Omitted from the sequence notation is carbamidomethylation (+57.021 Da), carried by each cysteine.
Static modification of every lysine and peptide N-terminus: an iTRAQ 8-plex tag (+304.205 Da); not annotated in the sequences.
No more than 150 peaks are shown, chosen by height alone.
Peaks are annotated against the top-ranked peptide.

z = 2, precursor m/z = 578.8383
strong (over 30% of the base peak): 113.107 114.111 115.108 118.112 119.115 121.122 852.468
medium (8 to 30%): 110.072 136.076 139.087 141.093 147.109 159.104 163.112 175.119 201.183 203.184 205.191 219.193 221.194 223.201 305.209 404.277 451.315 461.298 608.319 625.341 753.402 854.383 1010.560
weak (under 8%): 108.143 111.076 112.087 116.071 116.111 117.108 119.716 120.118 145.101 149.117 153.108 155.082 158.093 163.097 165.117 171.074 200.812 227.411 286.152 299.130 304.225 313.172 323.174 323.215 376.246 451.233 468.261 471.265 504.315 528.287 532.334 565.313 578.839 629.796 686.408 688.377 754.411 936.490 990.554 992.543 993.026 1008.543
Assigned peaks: 112.087 immonium R-NH3 | 113.107 reporter ion | 114.111 reporter ion | 115.108 reporter ion | 116.111 reporter ion | 117.108 reporter ion | 118.112 reporter ion | 119.115 reporter ion | 120.118 reporter ion | 121.122 reporter ion | 158.093 y1-NH3 | 175.119 y1 | 286.152 y3-NH3 | 305.209 intact tag | 313.172 y7++ | 404.277 b1 | 461.298 b2 | 471.265 y5 | 528.287 y6 | 532.334 b3 | 578.839 p++ | 608.319 y7-NH3 | 625.341 y7 | 686.408 b5 | 753.402 y9 | 754.411 y9 isotope
Best hit: VGAPGPAGAR - 0.99
Molecular formula: C43[13C]7H85N16[15N]O14
Mass error: -4.0 ppm
Cleavages seen: 6 of 9
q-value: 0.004
Neutral mass: 1155.662 Da

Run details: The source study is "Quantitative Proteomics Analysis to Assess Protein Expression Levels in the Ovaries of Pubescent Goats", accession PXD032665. Source species: Capra hircus. Sample details: strain: Anhui white goat; material: ovary; itraq mix: prepubertal and pubertal ovaries. Proteolytic enzyme: trypsin. Source instrument: Q Exactive HF.